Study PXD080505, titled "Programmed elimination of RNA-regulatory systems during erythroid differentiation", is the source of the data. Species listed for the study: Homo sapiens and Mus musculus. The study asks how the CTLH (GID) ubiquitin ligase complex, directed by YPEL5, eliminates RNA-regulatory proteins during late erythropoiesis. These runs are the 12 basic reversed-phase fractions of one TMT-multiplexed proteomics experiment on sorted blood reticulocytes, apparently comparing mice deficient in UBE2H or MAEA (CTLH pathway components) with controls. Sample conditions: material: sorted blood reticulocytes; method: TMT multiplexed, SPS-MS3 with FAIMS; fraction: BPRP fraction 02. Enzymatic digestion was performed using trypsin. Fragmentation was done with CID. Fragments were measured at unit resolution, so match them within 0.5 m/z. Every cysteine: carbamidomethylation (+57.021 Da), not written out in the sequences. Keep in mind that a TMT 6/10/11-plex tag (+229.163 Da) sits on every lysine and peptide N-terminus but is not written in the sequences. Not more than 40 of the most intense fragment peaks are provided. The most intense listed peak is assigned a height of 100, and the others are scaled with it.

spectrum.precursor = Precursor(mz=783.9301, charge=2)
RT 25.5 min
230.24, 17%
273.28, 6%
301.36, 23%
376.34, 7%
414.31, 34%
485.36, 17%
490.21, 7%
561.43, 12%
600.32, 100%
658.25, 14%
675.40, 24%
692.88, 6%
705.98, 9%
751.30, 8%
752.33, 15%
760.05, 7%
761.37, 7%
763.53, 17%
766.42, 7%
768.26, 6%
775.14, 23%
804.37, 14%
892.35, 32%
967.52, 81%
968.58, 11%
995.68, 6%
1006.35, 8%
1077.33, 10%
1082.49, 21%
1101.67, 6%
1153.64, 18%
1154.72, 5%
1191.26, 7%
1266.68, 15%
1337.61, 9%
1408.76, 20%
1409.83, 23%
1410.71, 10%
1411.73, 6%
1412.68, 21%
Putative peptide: ALADYENANK (0.99)
Precursor mass error: +0.1 ppm
Matched intensity: 72%
Bond coverage: 9 of 9
Observed mass: 1565.846 Da
Order not fixed by the main ion series: none
Assigned peaks: 273.28 is a1; 301.36 is b1; 376.34 is y1; 414.31 is b2; 485.36 is b3; 490.21 is y2; 561.43 is y3; 600.32 is b4; 658.25 is y4-NH3; 675.40 is y4; 763.53 is b5; 775.14 is parent-H2O^2+; 804.37 is y5; 892.35 is b6; 967.52 is y6; 968.58 is y6 M+1; 1006.35 is b7; 1077.33 is b8; 1082.49 is y7; 1153.64 is y8; 1154.72 is y8 M+1; 1266.68 is y9